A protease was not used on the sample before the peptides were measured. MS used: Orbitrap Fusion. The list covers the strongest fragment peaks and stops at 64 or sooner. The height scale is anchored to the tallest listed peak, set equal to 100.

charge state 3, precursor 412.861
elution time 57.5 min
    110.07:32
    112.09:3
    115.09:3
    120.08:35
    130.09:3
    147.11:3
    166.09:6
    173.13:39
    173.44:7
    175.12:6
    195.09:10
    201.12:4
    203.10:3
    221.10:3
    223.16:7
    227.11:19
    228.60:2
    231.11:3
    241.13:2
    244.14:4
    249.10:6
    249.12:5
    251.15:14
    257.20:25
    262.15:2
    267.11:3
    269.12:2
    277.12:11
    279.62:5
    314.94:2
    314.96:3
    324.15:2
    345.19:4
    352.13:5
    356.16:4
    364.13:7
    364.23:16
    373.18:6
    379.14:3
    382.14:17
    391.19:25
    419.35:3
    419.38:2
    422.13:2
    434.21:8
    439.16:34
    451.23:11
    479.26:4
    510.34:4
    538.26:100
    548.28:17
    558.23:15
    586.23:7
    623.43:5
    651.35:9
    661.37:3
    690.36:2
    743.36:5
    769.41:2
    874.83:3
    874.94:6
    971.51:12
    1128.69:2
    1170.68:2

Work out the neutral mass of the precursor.
With 1.00728 as the proton mass, (m/z − 1.00728) × 3 = 1235.561 Da.

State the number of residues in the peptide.
It has 10 residues.

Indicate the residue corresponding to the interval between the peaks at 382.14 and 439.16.
The gap comes to 57.02. The residue that fits is glycine (G), residue mass 57.02.

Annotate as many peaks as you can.
166.09 y1 +F | 451.23 y3 +RE | 538.26 y4 +S | 651.35 y5 +I | 382.14 b3 +DEH | 439.16 b4 +G | 586.23 b5 +F | 277.12 y2-H2O | 434.21 y3-NH3 | 391.19 y6-NH3^2 | 364.13 b3-H2O | 558.23 a5 | 173.13 int IS-CO | 195.09 int HG | 201.12 int IS | 244.14 int SR | 249.10 int EH-H2O | 267.11 int EH | 373.18 int SRE | 110.07 imm. H | 112.09 imm. R-NH3 | 120.08 imm. F

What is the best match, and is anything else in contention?
DEHGFISREF (99%)

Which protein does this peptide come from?
Alpha-crystallin B chain (CRYAB, P02511), residues 109 to 118.